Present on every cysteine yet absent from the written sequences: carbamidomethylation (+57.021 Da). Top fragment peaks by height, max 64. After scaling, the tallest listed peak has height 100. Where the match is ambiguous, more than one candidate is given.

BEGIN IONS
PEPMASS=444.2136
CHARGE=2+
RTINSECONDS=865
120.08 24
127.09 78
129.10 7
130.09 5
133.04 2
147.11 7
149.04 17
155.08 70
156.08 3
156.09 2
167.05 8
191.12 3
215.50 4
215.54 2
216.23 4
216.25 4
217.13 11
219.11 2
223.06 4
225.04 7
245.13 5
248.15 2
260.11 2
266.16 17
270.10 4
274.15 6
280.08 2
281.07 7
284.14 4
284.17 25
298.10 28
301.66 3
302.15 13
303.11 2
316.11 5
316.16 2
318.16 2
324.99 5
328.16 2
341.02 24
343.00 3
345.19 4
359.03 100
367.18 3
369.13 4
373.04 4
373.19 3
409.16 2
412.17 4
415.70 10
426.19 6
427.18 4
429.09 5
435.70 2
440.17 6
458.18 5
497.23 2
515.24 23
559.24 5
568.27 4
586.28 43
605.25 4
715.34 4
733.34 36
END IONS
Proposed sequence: GPFAACHK
Match confidence: 0.99
Mods: only the fixed ones
Calculated monoisotopic mass: 886.4120 Da
Precursor mass error: +0.8 ppm
Bond coverage: 6 of 7
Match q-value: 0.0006
Neutral mass: 886.413 Da
Termini: one end was not made by the enzyme
Peaks accounted for:
| m/z | ion |
|---|---|
| 120.08 | imm. F |
| 127.09 | a2 |
| 129.10 | y1-H2O |
| 130.09 | y1-NH3 |
| 133.04 | imm. C(cam) |
| 147.11 | y1 |
| 155.08 | b2 |
| 156.09 | b2 13C |
| 191.12 | internal FA-CO |
| 217.13 | internal PF-CO |
| 219.11 | internal FA |
| 245.13 | internal PF |
| 266.16 | y2-H2O |
| 270.10 | internal CH-CO |
| 274.15 | a3 |
| 284.14 | b3-H2O |
| 284.17 | y2 |
| 298.10 | internal CH |
| 302.15 | b3 |
| 303.11 | internal AAC |
| 316.16 | internal PFA |
| 345.19 | a4 |
| 367.18 | y6++ |
| 369.13 | internal ACH |
| 373.19 | b4 |
| 415.70 | y7++ |
| 426.19 | y3-H2O |
| 427.18 | y3-NH3 |
| 435.70 | p-NH3++ |
| 440.17 | internal AACH |
| 497.23 | y4-H2O |
| 515.24 | y4 |
| 586.28 | y5 |
| 733.34 | y6 |

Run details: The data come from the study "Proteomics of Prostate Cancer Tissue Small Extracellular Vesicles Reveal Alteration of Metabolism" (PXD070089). The sample was sourced from Mus musculus. Conditions of this sample: material: prostate tissue small extracellular vesicles; extract: ultracentrifugation with iodixanol density cushion. The sample was digested using trypsin. The spectra come from Q Exactive HF, and fragmentation was by HCD.